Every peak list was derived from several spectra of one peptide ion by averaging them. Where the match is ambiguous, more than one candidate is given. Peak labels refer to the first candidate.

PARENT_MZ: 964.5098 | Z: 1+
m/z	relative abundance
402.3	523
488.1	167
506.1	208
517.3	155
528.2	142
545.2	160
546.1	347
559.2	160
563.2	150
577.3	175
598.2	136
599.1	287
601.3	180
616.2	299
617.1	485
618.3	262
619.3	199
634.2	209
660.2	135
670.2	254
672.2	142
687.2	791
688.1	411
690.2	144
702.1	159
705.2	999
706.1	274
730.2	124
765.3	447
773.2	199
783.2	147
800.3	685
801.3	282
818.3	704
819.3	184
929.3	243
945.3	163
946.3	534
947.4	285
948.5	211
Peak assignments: 402.3 (y4), 517.3 (y5 +D), 765.3 (y7 +FT), 563.2 (b5), 634.2 (b6 +A), 705.2 (b7 +A), 818.3 (b8 +I), 545.2 (b5-H2O), 546.1 (b5-NH3), 616.2 (b6-H2O), 687.2 (b7-H2O), 800.3 (b8-H2O), 688.1 (b7-H2O iso1), 706.1 (b7 iso1), 801.3 (b8-H2O iso1), 819.3 (b8 iso1)
ID: AQFTDAAIK
Confidence: high, 99%
Mods: none; Calculated mass: 963.5025 Da; Intensity explained: 56%; Bond coverage: 6 of 8; Protein: Superoxide dismutase [Fe] (sodB, P0AGD3); Species: Escherichia coli; Stretches of unproven order: A1-Q2, F3-T4

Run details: Sample from Escherichia coli. Which fragmentation method? CID. Low-resolution MS/MS; allow 0.5 m/z on fragment masses.